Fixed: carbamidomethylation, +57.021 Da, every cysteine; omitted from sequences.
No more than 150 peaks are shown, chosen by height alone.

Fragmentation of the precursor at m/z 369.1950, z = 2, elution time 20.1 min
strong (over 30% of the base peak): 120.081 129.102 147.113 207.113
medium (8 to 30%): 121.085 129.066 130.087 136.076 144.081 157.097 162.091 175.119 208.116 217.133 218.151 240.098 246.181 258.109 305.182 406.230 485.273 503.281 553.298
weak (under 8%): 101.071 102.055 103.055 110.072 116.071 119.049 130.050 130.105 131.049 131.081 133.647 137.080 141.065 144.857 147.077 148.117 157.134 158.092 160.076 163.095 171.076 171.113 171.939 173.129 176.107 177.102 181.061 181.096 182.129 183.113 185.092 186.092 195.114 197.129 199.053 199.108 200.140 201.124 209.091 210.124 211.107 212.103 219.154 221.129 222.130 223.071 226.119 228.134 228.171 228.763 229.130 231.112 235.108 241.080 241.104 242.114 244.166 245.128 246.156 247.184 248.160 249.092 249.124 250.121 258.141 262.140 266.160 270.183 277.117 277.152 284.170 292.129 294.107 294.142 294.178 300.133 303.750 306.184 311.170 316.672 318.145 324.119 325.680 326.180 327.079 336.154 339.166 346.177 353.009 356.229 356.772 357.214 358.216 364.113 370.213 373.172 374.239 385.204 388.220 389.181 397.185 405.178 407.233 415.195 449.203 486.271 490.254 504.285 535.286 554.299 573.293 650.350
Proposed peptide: SPFTSAK, high, 99%
Calculated mass: 736.3756 Da
Backbone bonds with an ion: 6 of 6
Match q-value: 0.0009
Protein match: LD29171p (Sec71, Q9VJW1)
Protein positions: 820-826
Fragment annotation: 120.081 [Imm-F], 129.102 [y1-H2O], 147.113 [y1], 130.087 [y1-NH3], 157.097 [a2], 553.298 [y5], 406.230 [y4], 305.182 [y3], 121.085 [Imm-F+i], 218.151 [y2], 554.299 [y5+i], 200.140 [y2-H2O], 318.145 [int. FTS-H2O], 185.092 [b2], 325.680 [y6²⁺], 535.286 [y5-H2O], 346.177 [int. PFT], 148.117 [y1+i], 650.350 [y6], 201.124 [y2-NH3], 130.105 [y1-H2O+i], 219.154 [y2+i], 326.180 [y6²⁺+i], 415.195 [b4-H2O], 277.152 [y5²⁺], 407.233 [y4+i], 306.184 [y3+i], 388.220 [y4-H2O], 336.154 [int. FTS], 316.672 [y6-H2O²⁺]

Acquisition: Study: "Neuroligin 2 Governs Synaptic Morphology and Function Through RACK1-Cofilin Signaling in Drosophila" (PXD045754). The sample was sourced from Drosophila melanogaster. The digestion used trypsin. Fragmentation by HCD; spectra measured on Q Exactive.